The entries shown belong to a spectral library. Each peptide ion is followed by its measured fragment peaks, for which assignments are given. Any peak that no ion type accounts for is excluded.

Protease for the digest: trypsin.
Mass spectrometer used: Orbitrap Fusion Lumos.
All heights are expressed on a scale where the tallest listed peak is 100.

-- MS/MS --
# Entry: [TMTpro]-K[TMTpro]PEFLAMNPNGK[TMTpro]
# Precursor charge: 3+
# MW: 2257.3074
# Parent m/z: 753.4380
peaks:
305.214 | 20.2 = cleaved tag; 369.261 | 26.8 = b1++; 374.169 | 4.7 = internal PEF; 451.319 | 22.4 = y1+; 482.307 | 15.4 = b3++; 508.340 | 75.0 = y2+; 555.843 | 43.2 = b4++; 612.385 | 77.5 = b5++; 647.903 | 100.0 = b6++; 713.423 | 31.3 = b7++;
737.513 | 39.8 = b1+; 770.444 | 46.1 = b8++; 818.975 | 4.5 = b9++; 1110.685 | 5.3 = b4+; 1223.771 | 4.4 = b5+; 1294.803 | 9.1 = b6+; 1539.877 | 5.2 = b8+
Certainty: 0.90

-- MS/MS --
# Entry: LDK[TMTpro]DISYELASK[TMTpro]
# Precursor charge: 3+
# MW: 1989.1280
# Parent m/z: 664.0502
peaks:
136.076 | 26.5 = Y immonium; 201.124 | 10.4 = a2+; 223.108 | 24.2 = internal SY-CO; 229.119 | 7.6 = b2+; 251.103 | 26.3 = internal SY; 265.119 | 6.3 = internal YE-CO; 293.113 | 12.1 = internal YE; 305.215 | 17.6 = cleaved tag; 380.145 | 17.4 = internal SYE; 388.728 | 12.8 = b4++;
451.320 | 51.6 = y1+; 538.352 | 100.0 = y2+; 548.337 | 28.7 = internal DK[TMTpro]; 609.389 | 91.7 = y3+; 661.420 | 17.7 = b3+; 722.474 | 45.0 = y4+; 748.452 | 11.8 = a4+; 776.448 | 65.6 = b4+; 833.507 | 8.4 = y5-H2O+; 851.518 | 13.9 = y5+;
861.539 | 6.0 = a5+; 889.528 | 16.4 = b5+; 958.560 | 6.3 = b6-H2O+; 976.564 | 11.1 = b6+; 1014.576 | 9.0 = y6+; 1101.610 | 10.3 = y7+; 1268.680 | 6.6 = b8+
Certainty: 0.99